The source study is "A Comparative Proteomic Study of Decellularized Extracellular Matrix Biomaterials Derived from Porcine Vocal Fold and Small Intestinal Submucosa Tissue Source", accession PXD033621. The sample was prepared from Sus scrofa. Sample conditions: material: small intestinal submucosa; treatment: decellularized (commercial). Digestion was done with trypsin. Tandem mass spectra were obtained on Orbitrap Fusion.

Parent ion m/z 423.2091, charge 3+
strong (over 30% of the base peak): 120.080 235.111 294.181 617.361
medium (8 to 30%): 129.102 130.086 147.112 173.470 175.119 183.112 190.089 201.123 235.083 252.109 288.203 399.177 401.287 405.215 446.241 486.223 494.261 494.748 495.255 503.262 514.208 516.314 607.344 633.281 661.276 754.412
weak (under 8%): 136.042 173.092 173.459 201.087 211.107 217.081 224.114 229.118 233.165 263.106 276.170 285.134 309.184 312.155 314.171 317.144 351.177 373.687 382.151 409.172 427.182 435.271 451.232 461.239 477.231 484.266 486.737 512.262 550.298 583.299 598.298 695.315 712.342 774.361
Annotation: y1 +K 147.112 | y2 +F 294.181 | y4 +AE 494.261 | y5 +I 607.344 | y6 +F 754.412 | y7^2 +H 446.241 | y8^2 +N 503.262 | b2 +M[Dioxidation]V 263.106 | b4 +NH 514.208 | b5 +F 661.276 | b6 +I 774.361 | y1-H2O 129.102 | y1-NH3 130.086 | y2-H2O 276.170 | y3-H2O 405.215 | y4-NH3 477.231 | y8-NH3^2 494.748 | a1 136.042 | a2 235.111 | a5 633.281 | int(AE-CO) 173.092 | int(AE) 201.087 | int(NH-CO) 224.114 | int(NH) 252.109 | int(HF) 285.134 | int(IAE) 314.171 | int(VNH) 351.177 | int(NHF) 399.177 | int(FIAE) 461.239 | int(NHFI) 512.262 | Imm-F 120.080
Call: M[Dioxidation]VNHFIAEFK 85% / none of these 15%
Molecular formula: C58H86N14O16S; Bonds covered: 7 of 9; Observed mass: 1266.605 Da; Order taken from the database: M1-V2, A7-E8